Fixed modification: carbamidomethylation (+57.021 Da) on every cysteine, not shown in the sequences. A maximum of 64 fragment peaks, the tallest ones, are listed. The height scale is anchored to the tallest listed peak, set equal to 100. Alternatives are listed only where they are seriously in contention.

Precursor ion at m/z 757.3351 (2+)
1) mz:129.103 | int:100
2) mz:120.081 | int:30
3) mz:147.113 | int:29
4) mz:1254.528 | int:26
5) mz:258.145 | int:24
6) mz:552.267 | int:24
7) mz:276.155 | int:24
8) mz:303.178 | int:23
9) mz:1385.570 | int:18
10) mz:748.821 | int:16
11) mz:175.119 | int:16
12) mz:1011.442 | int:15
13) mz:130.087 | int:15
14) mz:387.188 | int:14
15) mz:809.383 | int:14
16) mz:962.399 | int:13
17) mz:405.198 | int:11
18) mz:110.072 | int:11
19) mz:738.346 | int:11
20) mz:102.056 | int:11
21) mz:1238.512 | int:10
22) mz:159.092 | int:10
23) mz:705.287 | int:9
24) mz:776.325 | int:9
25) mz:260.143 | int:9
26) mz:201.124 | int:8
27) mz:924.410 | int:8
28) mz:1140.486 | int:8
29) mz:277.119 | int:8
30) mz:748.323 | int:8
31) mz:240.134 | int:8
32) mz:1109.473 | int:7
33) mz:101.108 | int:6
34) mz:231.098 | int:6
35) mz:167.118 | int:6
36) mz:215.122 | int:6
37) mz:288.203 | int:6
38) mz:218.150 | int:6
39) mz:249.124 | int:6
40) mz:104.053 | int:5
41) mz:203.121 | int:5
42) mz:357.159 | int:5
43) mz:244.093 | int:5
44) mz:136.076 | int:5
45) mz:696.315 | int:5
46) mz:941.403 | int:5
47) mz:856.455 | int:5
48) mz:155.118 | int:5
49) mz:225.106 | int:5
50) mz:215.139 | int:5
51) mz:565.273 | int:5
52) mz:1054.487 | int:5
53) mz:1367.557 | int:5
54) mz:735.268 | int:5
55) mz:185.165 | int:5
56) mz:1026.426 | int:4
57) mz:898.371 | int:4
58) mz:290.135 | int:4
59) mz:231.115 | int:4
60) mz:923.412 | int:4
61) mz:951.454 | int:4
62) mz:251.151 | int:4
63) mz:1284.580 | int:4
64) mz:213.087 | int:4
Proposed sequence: KMNESDAWFEEK - confident
Modified residues: none
Theoretical neutral mass: 1512.6555 Da
Precursor error: +0.1 ppm
From protein: Sorting nexin-2 (SNX2, O60749)
Residues: 298-309
Order not shown by the fragments: none
Assignments: {"147.113": "y1", "276.155": "y2", "405.198": "y3", "552.267": "y4", "738.346": "y5", "809.383": "y6", "924.410": "y7", "1011.442": "y8", "1140.486": "y9", "1254.528": "y10", "1385.570": "y11", "260.143": "b2", "705.287": "b6", "776.325": "b7", "962.399": "b8", "1109.473": "b9", "1238.512": "b10", "1367.557": "b11", "129.103": "y1-H2O", "130.087": "y1-NH3", "258.145": "y2-H2O", "387.188": "y3-H2O", "357.159": "b3-NH3", "101.108": "a1", "748.323": "p-H2O++", "748.821": "p-NH3++", "244.093": "internal-NE", "249.124": "internal-FE-CO", "277.119": "internal-FE", "102.056": "E immonium", "104.053": "M immonium", "120.081": "F immonium", "159.092": "W immonium"}

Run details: Species of origin: Homo sapiens. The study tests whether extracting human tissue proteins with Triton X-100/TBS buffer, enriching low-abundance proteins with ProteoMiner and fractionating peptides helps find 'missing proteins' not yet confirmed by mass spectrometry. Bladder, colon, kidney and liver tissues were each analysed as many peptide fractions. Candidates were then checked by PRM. Sample conditions: material: bladder tissue; method: LC-MS/MS, Q Exactive HF. MS/MS fragmentation: HCD.